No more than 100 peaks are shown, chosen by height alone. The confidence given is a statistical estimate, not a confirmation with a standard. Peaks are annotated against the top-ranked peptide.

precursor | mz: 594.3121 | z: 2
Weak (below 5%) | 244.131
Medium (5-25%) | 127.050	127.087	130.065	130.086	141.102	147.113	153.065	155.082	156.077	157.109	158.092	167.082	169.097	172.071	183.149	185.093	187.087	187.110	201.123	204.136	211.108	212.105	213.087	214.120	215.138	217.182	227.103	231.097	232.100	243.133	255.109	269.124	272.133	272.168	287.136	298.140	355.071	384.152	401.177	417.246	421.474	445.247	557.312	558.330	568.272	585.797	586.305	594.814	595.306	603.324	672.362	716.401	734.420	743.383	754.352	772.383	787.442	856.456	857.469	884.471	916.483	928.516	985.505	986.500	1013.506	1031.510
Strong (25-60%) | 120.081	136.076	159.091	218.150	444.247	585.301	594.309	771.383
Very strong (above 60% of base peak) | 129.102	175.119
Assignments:
175.119: y1+ +R
417.246: y3+ +IE
603.324: y4+ +W
716.401: y5+ +L
787.442: y6+ +A
916.483: y7+ +E
1031.510: y8+ +D
272.133: b2+ +RD
401.177: b3+ +E
585.301: b5+ +AL
771.383: b6+ +W
884.471: b7+ +I
1013.506: b8+ +E
157.109: y1-H2O+
158.092: y1-NH3+
287.136: y2-NH3+
255.109: b2-NH3+
384.152: b3-NH3+
568.272: b5-NH3+
754.352: b6-NH3+
743.383: a6+
985.505: a8+
594.309: precursor++
215.138: int. IE-CO
243.133: int. IE
159.091: imm(W)
586.305: b5+ isotope
594.814: precursor++ isotope
772.383: b6+ isotope
986.500: a8+ isotope
Peptide: RDEALWIER - secure, 99%
Monoisotopic mass: 1186.6095 Da
Bond coverage: 8 of 8
From protein: N-acetylglucosaminylphosphatidylinositol deacetylase (AFUA_8G00630, Q4WB08)
Precursor neutral mass: 1186.610 Da
Cleavage: one end was not made by the enzyme

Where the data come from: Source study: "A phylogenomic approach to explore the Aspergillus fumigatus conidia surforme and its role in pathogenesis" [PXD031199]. Sample details: material: conidial surface peptides (trypsin shaving); medium: potato dextrose agar. Proteins were subjected to digestion with trypsin. Spectra from Q Exactive HF.